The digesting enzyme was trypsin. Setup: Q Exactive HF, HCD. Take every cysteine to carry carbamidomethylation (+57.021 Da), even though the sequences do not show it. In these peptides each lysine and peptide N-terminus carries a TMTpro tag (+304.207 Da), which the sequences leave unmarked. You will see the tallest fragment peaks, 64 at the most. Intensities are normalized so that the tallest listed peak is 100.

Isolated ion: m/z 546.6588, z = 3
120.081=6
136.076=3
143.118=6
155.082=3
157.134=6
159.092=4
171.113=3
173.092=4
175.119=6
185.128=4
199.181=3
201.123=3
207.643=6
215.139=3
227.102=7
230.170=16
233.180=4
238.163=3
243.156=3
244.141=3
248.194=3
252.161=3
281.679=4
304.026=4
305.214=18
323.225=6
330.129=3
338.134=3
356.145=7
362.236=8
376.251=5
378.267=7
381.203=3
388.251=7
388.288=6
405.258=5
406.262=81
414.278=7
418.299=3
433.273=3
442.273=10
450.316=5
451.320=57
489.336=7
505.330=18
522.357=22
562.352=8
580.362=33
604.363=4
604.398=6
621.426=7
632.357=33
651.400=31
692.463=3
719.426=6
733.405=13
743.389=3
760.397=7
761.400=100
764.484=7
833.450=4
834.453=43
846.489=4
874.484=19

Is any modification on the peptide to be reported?
The answer is no.

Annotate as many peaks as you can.
y1 at 451.32, y2 at 580.36, y3 at 651.40, y4 at 764.48, b1 at 406.26, b3 at 632.36, b4 at 761.40, b5 at 874.48, y2-H2O at 562.35, y2-H2O++ at 281.68, b4-H2O at 743.39, a1 at 378.27, a3 at 604.36, a4 at 733.41, a5 at 846.49, int LA-CO at 157.13, int LA at 185.13, int PE at 227.10, int PEE-H2O at 338.13, int PEE at 356.15, cleaved tag at 305.21

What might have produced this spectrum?
TPEEILAEK
Assignment confidence: very high, 99%

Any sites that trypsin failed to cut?
No.